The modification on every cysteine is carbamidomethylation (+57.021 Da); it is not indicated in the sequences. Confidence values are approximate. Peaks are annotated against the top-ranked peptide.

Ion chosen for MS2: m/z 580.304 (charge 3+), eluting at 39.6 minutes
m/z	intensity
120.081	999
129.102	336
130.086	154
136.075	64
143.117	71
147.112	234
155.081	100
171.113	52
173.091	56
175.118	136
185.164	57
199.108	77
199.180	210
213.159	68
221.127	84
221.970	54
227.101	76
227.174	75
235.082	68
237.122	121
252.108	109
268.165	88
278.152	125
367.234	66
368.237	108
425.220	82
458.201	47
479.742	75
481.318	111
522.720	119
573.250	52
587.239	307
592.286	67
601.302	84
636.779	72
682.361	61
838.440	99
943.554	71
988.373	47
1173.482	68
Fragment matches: 120.081 [Imm-F], 129.102 [y1-18], 130.086 [y1-17], 143.117 [internal GI-28], 147.112 [y1], 171.113 [internal GI], 199.180 [a2], 227.174 [b2], 252.108 [internal NH], 278.152 [y2], 425.220 [y3], 479.742 [b10^2], 601.302 [b13^2], 682.361 [y6], 838.440 [y8]
Ranked matches:
1. IINHAAGSHGVSGIFMK (confidence 99%)
Formula: C77H123N23O21S
Theoretical neutral mass: 1737.8985 Da
Intensity explained: 56%
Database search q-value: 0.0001
From protein: Endoplasmic reticulum-Golgi intermediate compartment protein 2 (Ergic2, Q9CR89)
Residues: 278-294
Organism: Mus musculus
Observed mass: 1737.890 Da
Order taken from the database: N3-H9, S12-G13

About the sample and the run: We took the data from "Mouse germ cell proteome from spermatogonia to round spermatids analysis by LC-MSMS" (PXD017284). Taxon: Mus musculus. Conditions of this sample: material: male germ cells; fraction: fraction 5. The peptides result from digestion with trypsin. Spectra were recorded on Q Exactive HF using HCD fragmentation.